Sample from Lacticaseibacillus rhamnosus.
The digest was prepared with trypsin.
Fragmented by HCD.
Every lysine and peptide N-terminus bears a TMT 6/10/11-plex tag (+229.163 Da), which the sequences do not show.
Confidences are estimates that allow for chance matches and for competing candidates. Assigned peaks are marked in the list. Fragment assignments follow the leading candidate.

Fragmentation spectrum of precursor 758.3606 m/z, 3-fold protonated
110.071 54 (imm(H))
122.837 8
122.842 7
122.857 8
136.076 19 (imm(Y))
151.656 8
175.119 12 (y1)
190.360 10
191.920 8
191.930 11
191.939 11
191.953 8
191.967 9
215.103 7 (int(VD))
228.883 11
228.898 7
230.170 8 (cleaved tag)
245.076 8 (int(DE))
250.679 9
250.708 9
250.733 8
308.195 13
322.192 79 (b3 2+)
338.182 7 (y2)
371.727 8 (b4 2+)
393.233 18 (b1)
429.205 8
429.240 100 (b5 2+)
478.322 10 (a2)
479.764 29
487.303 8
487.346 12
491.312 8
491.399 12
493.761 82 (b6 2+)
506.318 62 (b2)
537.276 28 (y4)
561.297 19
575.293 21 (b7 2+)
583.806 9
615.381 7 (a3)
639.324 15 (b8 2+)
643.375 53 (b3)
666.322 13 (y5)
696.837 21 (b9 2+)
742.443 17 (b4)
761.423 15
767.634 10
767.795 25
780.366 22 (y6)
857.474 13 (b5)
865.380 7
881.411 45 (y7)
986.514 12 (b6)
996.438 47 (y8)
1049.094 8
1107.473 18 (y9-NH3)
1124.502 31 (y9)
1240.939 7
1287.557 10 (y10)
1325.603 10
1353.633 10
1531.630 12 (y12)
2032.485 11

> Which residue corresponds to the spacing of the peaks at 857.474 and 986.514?
It works out to 129.040, which fits glutamate (E) (residue mass 129.043).

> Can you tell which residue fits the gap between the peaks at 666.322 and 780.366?
A gap of 114.044 fits asparagine (N), residue mass 114.043.

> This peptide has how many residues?
16 residues long.

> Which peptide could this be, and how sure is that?
1. YIHVDEYQDTNEAQYR - 0.99

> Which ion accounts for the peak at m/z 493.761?
m/z 493.761: b6 2+, the first 6 residues (YIHVDE), charge 2+.

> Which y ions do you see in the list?
y1, y2, y4, y5, y6, y7, y8, y9, y10 and y12.

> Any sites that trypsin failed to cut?
No site was missed.